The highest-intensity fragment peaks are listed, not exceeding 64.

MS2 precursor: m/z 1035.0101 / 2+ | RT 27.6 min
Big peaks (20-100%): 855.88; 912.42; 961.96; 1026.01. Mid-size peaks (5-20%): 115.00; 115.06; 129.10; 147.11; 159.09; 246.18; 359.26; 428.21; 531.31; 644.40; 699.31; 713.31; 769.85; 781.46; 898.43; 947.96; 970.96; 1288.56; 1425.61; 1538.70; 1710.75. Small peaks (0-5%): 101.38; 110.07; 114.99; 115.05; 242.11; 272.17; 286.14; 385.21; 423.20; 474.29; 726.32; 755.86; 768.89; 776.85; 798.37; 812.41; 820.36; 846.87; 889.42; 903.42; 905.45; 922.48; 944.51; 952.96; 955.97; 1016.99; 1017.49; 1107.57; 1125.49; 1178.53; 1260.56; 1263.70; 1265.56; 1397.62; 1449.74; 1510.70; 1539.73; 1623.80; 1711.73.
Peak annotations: 855.88 [b15^2+], 912.42 [b16^2+], 961.96 [b17^2+], 1026.01 [parent-H2O^2+], 531.31 [y5], 713.31 [b12^2+], 1288.56 [b11], 644.40 [y6], 769.85 [b13^2+], 1425.61 [b12], 359.26 [y3], 1538.70 [b13], 1710.75 [b15], 781.46 [y7], 246.18 [y2], 159.09 [imm W], 147.11 [y1], 129.10 [y1-H2O], 846.87 [b15-H2O^2+], 798.37 [b14^2+], 905.45 [y15^2+], 474.29 [y4], 955.97 [y16^2+], 1125.49 [b10], 286.14 [internal-LGD], 1623.80 [y14], 110.07 [imm H], 1510.70 [a13], 242.11 [b3-H2O], 903.42 [b16-H2O^2+], 423.20 [internal-HLGD], 812.41 [y14^2+], 768.89 [y13^2+], 1260.56 [a11], 1107.57 [y9], 1397.62 [a12], 1449.74 [y12], 385.21 [internal-GDIV], 952.96 [b17-H2O^2+]
What it could be:
1. ASTWSSGERYYHLGDIVK 99%
Error: +2.1 ppm
Cleavages seen: 14 of 17
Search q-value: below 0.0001

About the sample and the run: The sample is from Akkermansia muciniphila ATCC BAA-835. Experimental condition: strain: MucT (ATCC BAA-835); material: cells; medium: basal medium; treatment: vehicle control; time: 12 h. For digestion, trypsin was used. Acquired on Orbitrap Exploris 480 with HCD.